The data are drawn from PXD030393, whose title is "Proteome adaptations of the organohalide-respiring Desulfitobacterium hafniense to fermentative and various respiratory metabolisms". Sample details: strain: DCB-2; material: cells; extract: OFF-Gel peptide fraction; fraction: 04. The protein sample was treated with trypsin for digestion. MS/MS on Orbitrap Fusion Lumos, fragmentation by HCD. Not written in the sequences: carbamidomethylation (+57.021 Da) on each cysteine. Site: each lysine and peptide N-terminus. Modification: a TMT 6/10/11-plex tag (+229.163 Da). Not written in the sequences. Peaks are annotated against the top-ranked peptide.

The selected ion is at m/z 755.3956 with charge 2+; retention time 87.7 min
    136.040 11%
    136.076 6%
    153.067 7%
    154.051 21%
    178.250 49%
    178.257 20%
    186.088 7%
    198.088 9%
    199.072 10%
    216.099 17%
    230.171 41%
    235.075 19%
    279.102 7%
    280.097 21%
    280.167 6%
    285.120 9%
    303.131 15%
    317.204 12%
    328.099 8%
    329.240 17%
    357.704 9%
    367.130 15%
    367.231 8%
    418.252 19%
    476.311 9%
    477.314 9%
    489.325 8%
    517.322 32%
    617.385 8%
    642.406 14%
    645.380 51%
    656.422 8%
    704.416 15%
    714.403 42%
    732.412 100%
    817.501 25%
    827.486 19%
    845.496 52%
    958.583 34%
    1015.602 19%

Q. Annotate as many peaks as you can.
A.
y2+ +M(ox)N 280.097
y3+ +S 367.130
b1+ +S 317.204
b2+ +T 418.252
b3+ +V 517.322
b4+ +Q 645.380
b5+ +S 732.412
b6+ +I 845.496
b7+ +L 958.583
b8+ +G 1015.602
y2-CH4SO+ 216.099
y3-CH4SO+ 303.131
b5-H2O+ 714.403
b6-H2O+ 827.486
a3+ 489.325
a4+ 617.385
a5+ 704.416
a6+ 817.501
internal-GQ 186.088
internal-SM(ox) 235.075
tag ion 230.171

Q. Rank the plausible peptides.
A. STVQSILGQSM(ox)N, near certain

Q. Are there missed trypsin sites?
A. It has none.

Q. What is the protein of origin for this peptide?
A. Chromosomal replication initiator protein DnaA (dnaA, B8FXW6), residues 66 to 77.